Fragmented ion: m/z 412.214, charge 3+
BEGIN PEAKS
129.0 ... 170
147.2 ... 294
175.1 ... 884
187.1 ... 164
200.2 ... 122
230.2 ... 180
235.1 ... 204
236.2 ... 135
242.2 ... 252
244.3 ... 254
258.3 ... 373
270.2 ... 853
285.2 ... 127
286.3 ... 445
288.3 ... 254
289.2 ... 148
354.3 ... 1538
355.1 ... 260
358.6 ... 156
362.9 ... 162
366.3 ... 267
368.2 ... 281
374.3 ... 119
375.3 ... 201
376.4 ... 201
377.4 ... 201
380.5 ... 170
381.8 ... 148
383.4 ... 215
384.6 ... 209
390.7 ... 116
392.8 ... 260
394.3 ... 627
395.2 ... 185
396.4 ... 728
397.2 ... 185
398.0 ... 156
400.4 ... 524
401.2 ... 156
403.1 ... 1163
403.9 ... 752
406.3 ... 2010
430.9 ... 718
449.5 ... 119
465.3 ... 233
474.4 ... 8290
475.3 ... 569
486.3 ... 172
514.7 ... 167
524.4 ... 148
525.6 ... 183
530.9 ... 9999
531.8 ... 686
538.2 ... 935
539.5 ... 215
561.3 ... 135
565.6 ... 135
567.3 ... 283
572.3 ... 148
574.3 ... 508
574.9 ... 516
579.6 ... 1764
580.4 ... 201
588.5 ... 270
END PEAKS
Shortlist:
- SSISEEDIAKR, 99%
PTMs: none | Molecular formula: C50H87N15O21 | Explained intensity: 58% | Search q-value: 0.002 | Order taken from the database: S4-R11
Annotation: 474.4 is y(8)²⁺ | 354.3 is y(9)³⁺ | 574.3 is y(10)²⁺ | 270.2 is b(3)-H2O | 147.2 is a(2) | 175.1 is y(1) or b(2) | 530.9 is y(9)²⁺ or b(10)²⁺ | 406.3 is prec-H2O³⁺

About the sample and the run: Species in the dataset: Bathymodiolus thermophilus and Bathymodiolus azoricus. Conditions of this sample: material: gill tissue. Protease for the digest: trypsin. Low-resolution MS/MS; allow 0.5 m/z on fragment masses.